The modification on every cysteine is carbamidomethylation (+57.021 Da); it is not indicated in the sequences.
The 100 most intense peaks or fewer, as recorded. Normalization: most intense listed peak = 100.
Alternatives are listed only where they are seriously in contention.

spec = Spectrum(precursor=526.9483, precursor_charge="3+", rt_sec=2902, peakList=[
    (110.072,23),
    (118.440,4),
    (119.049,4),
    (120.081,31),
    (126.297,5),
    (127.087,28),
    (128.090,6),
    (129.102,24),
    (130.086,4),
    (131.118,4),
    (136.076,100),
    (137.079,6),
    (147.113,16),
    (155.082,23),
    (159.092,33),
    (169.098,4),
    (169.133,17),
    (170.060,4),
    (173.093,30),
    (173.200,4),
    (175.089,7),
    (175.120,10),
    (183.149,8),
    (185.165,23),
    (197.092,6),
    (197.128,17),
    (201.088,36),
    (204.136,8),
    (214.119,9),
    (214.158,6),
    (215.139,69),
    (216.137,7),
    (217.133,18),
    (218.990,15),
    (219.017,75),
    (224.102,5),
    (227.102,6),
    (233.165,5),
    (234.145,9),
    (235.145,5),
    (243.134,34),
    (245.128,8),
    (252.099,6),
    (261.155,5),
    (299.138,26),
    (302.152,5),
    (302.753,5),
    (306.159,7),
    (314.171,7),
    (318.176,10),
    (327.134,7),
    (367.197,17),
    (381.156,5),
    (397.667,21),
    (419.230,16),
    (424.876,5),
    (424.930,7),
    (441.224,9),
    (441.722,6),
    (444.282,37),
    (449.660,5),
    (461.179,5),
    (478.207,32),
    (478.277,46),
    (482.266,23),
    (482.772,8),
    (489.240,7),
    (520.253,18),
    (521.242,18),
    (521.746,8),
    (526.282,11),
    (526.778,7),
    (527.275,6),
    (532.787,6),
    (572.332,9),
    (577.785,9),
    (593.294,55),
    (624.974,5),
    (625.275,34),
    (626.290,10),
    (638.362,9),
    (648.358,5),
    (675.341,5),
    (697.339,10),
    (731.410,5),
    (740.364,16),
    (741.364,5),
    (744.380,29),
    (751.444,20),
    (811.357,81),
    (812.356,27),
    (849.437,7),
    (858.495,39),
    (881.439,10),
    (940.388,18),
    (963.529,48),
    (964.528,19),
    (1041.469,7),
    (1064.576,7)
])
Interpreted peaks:
- y1, 147.113
- y2, 234.145
- y4, 444.282
- y6, 638.362
- y7, 751.444
- y9, 963.529
- y9^2+, 482.266
- y10, 1064.576
- y10^2+, 532.787
- b2, 214.119
- y1-H2O, 129.102
- y1-NH3, 130.086
- y2-H2O, 216.137
- b2-NH3, 197.092
- b8-NH3, 811.357
- internal GPF, 302.152
- internal PDLGH, 520.253
- imm H, 110.072
- imm F, 120.081
- b8-NH3 M+1, 812.356
- y9 M+1, 964.528
Proposed peptides:
#1 VNGPFTPDLGHPISK | 0.99
Modified residues: none | Elemental formula: C72H111N19O21 | Theoretical neutral mass: 1577.8202 Da | Intensity explained: 26% | Backbone bonds with an ion: 8 of 14 | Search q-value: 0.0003 | Neutral mass: 1577.823 Da | Order taken from the database: V1-N2, G3-F5, P7-D8, G10-H11, P12-I13

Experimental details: The sample analysed here came from Drosophila melanogaster. Sample conditions: material: flight muscle. The protein sample was treated with trypsin for digestion. Spectra were acquired by HCD fragmentation; the instrument was Q Exactive HF.